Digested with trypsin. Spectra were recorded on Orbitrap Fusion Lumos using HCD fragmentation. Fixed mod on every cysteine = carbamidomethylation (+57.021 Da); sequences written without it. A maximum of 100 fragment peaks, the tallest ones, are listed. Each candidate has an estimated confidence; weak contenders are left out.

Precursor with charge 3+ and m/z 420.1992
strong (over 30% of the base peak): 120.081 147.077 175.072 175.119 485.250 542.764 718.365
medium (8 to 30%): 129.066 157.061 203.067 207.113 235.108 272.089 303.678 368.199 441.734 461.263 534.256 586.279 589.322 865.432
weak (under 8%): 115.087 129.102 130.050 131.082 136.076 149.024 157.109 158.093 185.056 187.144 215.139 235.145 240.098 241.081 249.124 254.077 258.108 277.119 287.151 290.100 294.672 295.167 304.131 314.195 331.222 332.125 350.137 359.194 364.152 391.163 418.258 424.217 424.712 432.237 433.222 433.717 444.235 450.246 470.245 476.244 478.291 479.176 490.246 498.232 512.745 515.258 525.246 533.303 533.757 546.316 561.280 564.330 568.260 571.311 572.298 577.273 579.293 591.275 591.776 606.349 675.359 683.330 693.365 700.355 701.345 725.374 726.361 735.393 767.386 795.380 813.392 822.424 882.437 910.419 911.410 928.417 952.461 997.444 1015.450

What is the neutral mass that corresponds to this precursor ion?
The neutral mass is 1257.576 Da, from (m/z − 1.00728) × 3.

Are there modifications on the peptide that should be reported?
No modifications to list.

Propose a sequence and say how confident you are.
1. SSDSFEQFRR [0.99]

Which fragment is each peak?
y1 +R 175.119
y2 +R 331.222
y3 +F 478.291
y4 +Q 606.349
y4++ 303.678
y5 +E 735.393
y5++ 368.199
y6++ +F 441.734
y7++ +S 485.250
y8++ +D 542.764
y9++ +S 586.279
b2 +SS 175.072
b3 +D 290.100
y1-H2O 157.109
y1-NH3 158.093
y2-NH3 314.195
y3-NH3 461.263
y4-NH3 589.322
y4-NH3++ 295.167
y5-NH3 718.365
y5-H2O++ 359.194
y6-NH3 865.432
y6-NH3++ 433.222
y7-NH3 952.461
y7-H2O++ 476.244
y8-H2O++ 533.757
y8-NH3++ 534.256
y9-H2O++ 577.273
b2-H2O 157.061
b3-H2O 272.089
a2 147.077
int(SD-H2O) 185.056
int(SD) 203.067
int(SF-CO) 207.113
int(SF) 235.108
int(EQ-H2O) 240.098
int(FE-CO) 249.124
int(EQ) 258.108
int(FE) 277.119
int(DSF-H2O) 332.125
int(DSF) 350.137
int(SFE) 364.152
int(QFR) 432.237
int(DSFE) 479.176
int(EQFR) 561.280
imm F 120.081